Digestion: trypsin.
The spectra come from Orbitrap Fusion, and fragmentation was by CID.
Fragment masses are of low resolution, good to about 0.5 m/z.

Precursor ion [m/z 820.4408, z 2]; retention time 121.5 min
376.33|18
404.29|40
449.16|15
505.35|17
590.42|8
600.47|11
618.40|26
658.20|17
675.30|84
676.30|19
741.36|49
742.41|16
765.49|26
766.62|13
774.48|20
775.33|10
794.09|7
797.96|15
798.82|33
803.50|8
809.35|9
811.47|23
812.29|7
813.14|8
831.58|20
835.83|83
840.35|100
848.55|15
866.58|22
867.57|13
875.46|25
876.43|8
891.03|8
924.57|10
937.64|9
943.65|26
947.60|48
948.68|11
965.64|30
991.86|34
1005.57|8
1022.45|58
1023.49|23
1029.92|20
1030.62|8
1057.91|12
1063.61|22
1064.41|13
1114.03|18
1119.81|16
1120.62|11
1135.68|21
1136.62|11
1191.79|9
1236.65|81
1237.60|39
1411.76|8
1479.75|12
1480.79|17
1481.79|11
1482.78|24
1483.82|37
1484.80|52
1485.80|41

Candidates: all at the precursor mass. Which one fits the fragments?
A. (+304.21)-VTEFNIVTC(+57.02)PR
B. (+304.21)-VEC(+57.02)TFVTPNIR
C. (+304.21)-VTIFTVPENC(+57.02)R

C - (+304.21)-VTIFTVPENC(+57.02)R.

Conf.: firm
Matched peaks:
| m/z | ion |
|---|---|
| 449.16 | y3 +NC(+57.02)R |
| 675.30 | y5 +PE |
| 774.48 | y6 +V |
| 875.46 | y7 +T |
| 1022.45 | y8 +F |
| 1135.68 | y9 +I |
| 1236.65 | y10 +T |
| 404.29 | b1 +(+304.21)-V |
| 505.35 | b2 +T |
| 618.40 | b3 +I |
| 765.49 | b4 +F |
| 866.58 | b5 +T |
| 965.64 | b6 +V |
| 1191.79 | b8 +PE |
| 1005.57 | y8-NH3 |
| 600.47 | b3-H2O |
| 848.55 | b5-H2O |
| 947.60 | b6-H2O |
| 376.33 | a1 |
| 590.42 | a3 |
| 937.64 | a6 |
| 811.47 | parent-H2O++ |
| 676.30 | y5 isotope |
| 766.62 | b4 isotope |
| 775.33 | y6 isotope |
| 867.57 | b5 isotope |
| 876.43 | y7 isotope |
| 948.68 | b6-H2O isotope |
| 1023.49 | y8 isotope |
| 1136.62 | y9 isotope |
| 1237.60 | y10 isotope |